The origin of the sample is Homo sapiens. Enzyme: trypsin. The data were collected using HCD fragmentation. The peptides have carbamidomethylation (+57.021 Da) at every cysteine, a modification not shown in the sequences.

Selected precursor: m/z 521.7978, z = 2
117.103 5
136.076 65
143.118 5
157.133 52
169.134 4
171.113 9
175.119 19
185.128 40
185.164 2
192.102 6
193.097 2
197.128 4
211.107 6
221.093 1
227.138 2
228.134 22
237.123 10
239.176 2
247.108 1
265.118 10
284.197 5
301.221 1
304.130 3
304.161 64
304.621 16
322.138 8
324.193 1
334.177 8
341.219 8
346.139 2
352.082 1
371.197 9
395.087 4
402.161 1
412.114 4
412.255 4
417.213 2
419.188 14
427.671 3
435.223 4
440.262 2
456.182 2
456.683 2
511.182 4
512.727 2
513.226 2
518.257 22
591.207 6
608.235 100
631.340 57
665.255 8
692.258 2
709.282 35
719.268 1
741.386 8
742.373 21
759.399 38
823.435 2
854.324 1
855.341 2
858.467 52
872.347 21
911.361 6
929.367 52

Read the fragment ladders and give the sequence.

Precursor neutral mass is 1041.581 Da (m/z 521.7978, charge state 2+).

Reading from the C-terminal end, the y series starts at water plus a proton (19.018):
y1 175.119: +156.101 = R
y2 304.161: +129.042 = E
y3 419.188: +115.027 = tentatively D
y4 518.257: +99.069 = V
y5 631.340: +113.083 = L/I
y6 759.399: +128.059 = Q
y7 858.467: +99.068 = V
From: last y ion; to: whole peptide (MH+); difference: 184.12 = a gap, perhaps A + L/I

With a proton (1.007) as the starting point, the b ladder from the N-terminus reads:
b2 185.128: +184.121 = a gap, perhaps A + L/I
b3 284.197: +99.069 = V
b4 412.255: +128.058 = Q

Reading, N- to C-terminus: [gap 184.121]VQLV[gap 115.027]ER (unresolved stretches are given as masses). I and L are not distinguished.

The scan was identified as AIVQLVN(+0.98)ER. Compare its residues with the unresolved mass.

184.121: AI, 184.121 by calculation
115.027: N(+0.98), 115.027 by calculation
The peptide's calculated mass is 1041.582 Da.

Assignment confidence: 0.99
Peak identities:
175.12: y_1
304.16: y_2
419.19: y_3
518.26: y_4
631.34: y_5
759.40: y_6
858.47: y_7
185.13: b_2
284.20: b_3
412.26: b_4
402.16: y_3-NH3
741.39: y_6-H2O
742.37: y_6-NH3
371.20: y_6-H2O^2
157.13: a_2
228.13: internal VQ
341.22: internal IVQ